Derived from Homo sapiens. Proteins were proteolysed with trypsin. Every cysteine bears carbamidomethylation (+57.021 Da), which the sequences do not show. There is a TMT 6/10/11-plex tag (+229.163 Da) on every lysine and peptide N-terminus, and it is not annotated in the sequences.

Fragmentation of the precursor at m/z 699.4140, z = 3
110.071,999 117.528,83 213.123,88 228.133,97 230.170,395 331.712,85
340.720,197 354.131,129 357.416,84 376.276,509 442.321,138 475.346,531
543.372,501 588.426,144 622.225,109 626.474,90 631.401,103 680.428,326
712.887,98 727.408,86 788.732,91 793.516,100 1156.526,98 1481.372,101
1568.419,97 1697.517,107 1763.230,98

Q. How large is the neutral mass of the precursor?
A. Applying (m/z − 1.00728) × 3 yields 2095.220 Da.

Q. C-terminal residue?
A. Residue: lysine (K).

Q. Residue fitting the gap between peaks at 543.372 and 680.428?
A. Measured gap 137.056 versus residue mass 137.059: a match to histidine (H).

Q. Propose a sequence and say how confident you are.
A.
1) LVTHLMGADLNNIVK (confident)

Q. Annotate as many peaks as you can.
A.
immonium H 110.071
y2+ 475.346
y1+ 376.276
b3+ 543.372
intact tag 230.170
b4+ 680.428
b4++ 340.720
y3+ 588.426
b2+ 442.321
b5+ 793.516
LN internal 228.133
b4-H2O++ 331.712

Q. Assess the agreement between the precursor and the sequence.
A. We calculate m/z 699.4149, so the error is -1.3 ppm.

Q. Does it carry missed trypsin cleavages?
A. No site was missed.